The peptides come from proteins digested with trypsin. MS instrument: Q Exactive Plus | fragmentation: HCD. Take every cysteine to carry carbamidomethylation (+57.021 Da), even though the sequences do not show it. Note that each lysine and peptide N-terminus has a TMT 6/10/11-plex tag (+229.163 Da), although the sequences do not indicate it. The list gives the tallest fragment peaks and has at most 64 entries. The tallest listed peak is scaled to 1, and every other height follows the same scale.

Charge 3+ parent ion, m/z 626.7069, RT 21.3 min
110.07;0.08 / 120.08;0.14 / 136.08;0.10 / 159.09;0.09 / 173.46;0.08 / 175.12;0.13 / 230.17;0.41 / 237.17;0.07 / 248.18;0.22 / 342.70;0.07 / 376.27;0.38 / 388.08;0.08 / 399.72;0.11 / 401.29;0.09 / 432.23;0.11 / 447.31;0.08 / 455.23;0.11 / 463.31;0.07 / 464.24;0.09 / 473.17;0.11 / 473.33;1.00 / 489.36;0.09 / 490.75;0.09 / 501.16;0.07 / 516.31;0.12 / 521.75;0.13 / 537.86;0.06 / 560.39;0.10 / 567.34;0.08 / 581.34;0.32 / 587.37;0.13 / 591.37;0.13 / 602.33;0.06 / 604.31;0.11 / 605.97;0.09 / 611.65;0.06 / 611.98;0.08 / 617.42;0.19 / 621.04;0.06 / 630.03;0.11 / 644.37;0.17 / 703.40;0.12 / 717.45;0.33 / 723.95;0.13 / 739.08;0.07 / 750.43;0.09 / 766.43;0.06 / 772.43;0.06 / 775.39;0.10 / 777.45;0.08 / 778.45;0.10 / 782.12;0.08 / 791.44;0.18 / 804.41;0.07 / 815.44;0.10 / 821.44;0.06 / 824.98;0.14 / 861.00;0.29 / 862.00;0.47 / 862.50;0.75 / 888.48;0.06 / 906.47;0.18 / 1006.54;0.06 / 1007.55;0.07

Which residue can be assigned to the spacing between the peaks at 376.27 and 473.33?
The match is proline (P): gap 97.06, residue mass 97.05.

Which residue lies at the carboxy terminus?
It is lysine (K).

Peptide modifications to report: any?
No reportable modification.

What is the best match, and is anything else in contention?
  SDGLMAKPFPK (firm)

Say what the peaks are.
120.08 -> imm F | 230.17 -> whole tag | 237.17 -> y_2^2 | 376.27 -> y_1 | 432.23 -> b_2 | 473.33 -> y_2 | 537.86 -> y_5^2 | 581.34 -> b_7^2 | 602.33 -> b_4 | 621.04 -> prec-17^3 | 703.40 -> b_9^2 | 717.45 -> y_4 | 723.95 -> y_9^2 | 804.41 -> b_6

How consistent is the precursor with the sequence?
Calculation gives m/z 626.7091, hence an error of -3.4 ppm.

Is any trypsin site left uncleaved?
Missed sites: 0.

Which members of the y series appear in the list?
y1, y2, y4, y5 and y9.